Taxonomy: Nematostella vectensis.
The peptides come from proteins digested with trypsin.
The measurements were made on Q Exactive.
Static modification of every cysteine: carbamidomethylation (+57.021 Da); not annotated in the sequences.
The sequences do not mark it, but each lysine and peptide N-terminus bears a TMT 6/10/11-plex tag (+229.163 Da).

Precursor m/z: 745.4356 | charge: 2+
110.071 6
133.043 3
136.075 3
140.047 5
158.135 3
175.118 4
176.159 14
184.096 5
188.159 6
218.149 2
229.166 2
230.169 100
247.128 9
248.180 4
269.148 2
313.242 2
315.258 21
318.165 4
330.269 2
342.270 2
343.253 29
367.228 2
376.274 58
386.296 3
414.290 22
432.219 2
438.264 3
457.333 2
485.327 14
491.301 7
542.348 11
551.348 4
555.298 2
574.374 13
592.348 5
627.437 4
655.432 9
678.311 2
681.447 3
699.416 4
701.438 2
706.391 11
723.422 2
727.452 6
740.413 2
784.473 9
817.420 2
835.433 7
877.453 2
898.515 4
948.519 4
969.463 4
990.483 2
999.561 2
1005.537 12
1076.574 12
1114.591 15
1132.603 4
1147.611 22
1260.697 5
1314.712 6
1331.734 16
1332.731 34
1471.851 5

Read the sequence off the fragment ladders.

Taking the precursor at m/z 745.4356 with its charge of 2+, we get a neutral mass of 1488.857 Da.

The y ladder begins at 19.018 (water plus a proton) and is read from the C-terminus:
y1 376.274: +357.256 = K(+229.16)
y2 491.301: +115.027 = D
y3 592.348: +101.047 = T
y4 706.391: +114.043 = N
y5 835.433: +129.042 = E
y6 948.519: +113.086 = L/I
y7 1005.537: +57.018 = G
y8 1076.574: +71.037 = A
y9 1147.611: +71.037 = A
Beyond the last y ion, up to the whole peptide (MH+): 342.25 = L/I with the terminal +229.16

With a proton (1.007) as the starting point, the b ladder from the N-terminus reads:
b1 343.253: +342.246 = L/I with the terminal +229.16
b2 414.290: +71.037 = A
b3 485.327: +71.037 = A
b4 542.348: +57.021 = G
b5 655.432: +113.084 = L/I
b6 784.473: +129.041 = E
b7 898.515: +114.042 = N
b8 999.561: +101.046 = T
b9 1114.591: +115.030 = D
Subtract the last b ion from the whole peptide (MH+, less water): 357.26 = K(+229.16)

With a calculated mass of 1488.855 Da, IAAGLENTDK is the matched peptide. The steps do not tell L from I, so the letters chosen there are not shown by the ladders.

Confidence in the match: 99%
Peaks accounted for: 230.169 (cleaved tag) | 315.258 (a(1)) | 343.253 (b(1)) | 376.274 (y(1)) | 386.296 (a(2)) | 414.290 (b(2)) | 457.333 (a(3)) | 485.327 (b(3)) | 491.301 (y(2)) | 542.348 (b(4)) | 592.348 (y(3)) | 627.437 (a(5)) | 655.432 (b(5)) | 706.391 (y(4)) | 784.473 (b(6)) | 817.420 (y(5)-H2O) | 835.433 (y(5)) | 898.515 (b(7)) | 948.519 (y(6)) | 999.561 (b(8)) | 1005.537 (y(7)) | 1076.574 (y(8)) | 1114.591 (b(9)) | 1147.611 (y(9))